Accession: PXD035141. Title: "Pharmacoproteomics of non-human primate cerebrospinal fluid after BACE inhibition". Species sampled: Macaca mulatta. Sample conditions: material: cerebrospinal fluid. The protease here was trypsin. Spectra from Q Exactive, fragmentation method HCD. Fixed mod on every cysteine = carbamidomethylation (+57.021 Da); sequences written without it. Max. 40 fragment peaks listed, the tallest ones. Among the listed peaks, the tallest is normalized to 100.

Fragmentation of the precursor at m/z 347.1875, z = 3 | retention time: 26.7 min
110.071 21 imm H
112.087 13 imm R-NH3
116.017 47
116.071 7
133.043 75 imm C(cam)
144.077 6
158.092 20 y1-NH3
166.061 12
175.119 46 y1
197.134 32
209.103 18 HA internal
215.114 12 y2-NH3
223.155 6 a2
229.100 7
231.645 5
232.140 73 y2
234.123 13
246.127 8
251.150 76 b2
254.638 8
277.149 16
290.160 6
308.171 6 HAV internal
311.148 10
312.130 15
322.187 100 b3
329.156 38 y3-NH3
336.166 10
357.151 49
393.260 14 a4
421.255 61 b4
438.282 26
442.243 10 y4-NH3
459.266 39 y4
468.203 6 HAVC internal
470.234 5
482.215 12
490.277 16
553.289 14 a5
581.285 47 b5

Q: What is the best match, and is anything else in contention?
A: LHAVCINGR
Conf.: secure, 99%

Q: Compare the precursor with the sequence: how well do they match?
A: Calculated m/z 347.1870 implies an error of +1.3 ppm.

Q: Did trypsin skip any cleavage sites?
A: None.

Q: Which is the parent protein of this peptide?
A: Complement factor H (CFH, H9H3P6), residues 788 to 796.

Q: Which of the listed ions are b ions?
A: b2, b3, b4 and b5.